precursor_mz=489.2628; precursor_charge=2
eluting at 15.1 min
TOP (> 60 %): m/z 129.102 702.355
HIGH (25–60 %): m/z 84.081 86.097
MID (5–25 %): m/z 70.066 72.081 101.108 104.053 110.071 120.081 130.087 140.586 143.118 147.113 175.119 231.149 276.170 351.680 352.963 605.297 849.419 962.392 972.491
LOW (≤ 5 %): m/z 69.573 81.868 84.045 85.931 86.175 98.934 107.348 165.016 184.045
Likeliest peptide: KFPGTNSAR
Confidence: near certain
Also possible: n/a
PTMs: none | Chemical formula: C42H68N14O13 | Calculated mass: 976.5090 Da | Matched intensity: 47% | Bonds covered: 4 of 8 | Source protein: Tetratricopeptide repeat protein (ANACAC_00119, B0M9F6) | Stretches of unproven order: G4-A8
Marked peaks: {"70.07": "immonium P", "84.08": "immonium K-NH3", "101.11": "a1", "120.08": "immonium F", "175.12": "y1", "276.17": "b2", "351.68": "y7 2+", "605.30": "y6", "702.36": "y7", "849.42": "y8"}

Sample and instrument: Species listed for the study: Anaerostipes caccae and Pseudoramibacter alactolyticus. Sample details: material: cells; time: mid-exponential phase. Digestion enzyme: trypsin. Spectra were acquired by HCD fragmentation; the instrument was Q Exactive.